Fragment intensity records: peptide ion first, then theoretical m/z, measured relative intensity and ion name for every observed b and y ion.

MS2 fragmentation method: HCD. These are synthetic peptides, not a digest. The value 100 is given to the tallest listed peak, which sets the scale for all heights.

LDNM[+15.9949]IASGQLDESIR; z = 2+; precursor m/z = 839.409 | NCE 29
175.119 8 y1
229.118 4 b2
288.203 3 y2
343.161 22 b3
375.235 11 y3
490.197 50 b4
504.278 14 y4
594.815 1 y11^2
603.281 10 b5
619.305 14 y5
668.332 1 y12^2
674.318 4 b6
725.354 3 y13^2
732.389 13 y6
761.350 2 b7
782.867 1 y14^2
818.371 1 b8
860.447 8 y7
917.469 36 y8
946.430 2 b9
1004.501 67 y9
1059.514 1 b10
1075.538 100 y10
1174.541 1 b11
1188.622 28 y11
1335.657 3 y12
1449.700 1 y13
1564.727 1 y14

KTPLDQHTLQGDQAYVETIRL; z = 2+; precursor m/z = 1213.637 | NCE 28
230.150 2 b2
288.203 5 y2
401.287 3 y3
440.287 2 b4
502.335 9 y4
555.314 24 b5
631.377 8 y5
683.372 4 b6
730.446 7 y6
820.431 10 b7
872.455 2 y15^2
893.509 8 y7
921.479 6 b8
936.484 7 y16^2
964.546 3 y8
993.998 6 y17^2
1034.563 7 b9
1050.540 2 y18^2
1092.605 23 y9
1099.066 100 y19^2
1148.090 9 b20^2
1149.590 20 y20^2
1162.621 8 b10
1207.632 3 y10
1264.653 11 y11
1334.670 7 b12
1392.712 8 y12
1505.796 2 y13
1606.844 2 y14

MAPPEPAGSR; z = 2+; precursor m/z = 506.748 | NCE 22
203.085 2 b2
300.138 1 b3
357.182 1 y7^2
405.709 100 y8^2
441.227 1 y9^2
487.262 1 y5
526.233 1 b5
616.305 1 y6
713.358 3 y7
810.410 4 y8
881.448 1 y9

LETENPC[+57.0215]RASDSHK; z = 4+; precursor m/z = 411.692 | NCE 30
147.113 18 y1
186.106 2 y3^2
243.134 38 b2
284.172 6 y2
344.182 11 b3
353.166 33 y9^3
371.204 20 y3
400.704 3 y7^2
473.224 3 b4
480.719 22 y8^2
486.231 2 y4
529.246 100 y9^2
573.263 2 y5
586.267 25 y10^2
587.267 7 b5
650.789 6 y11^2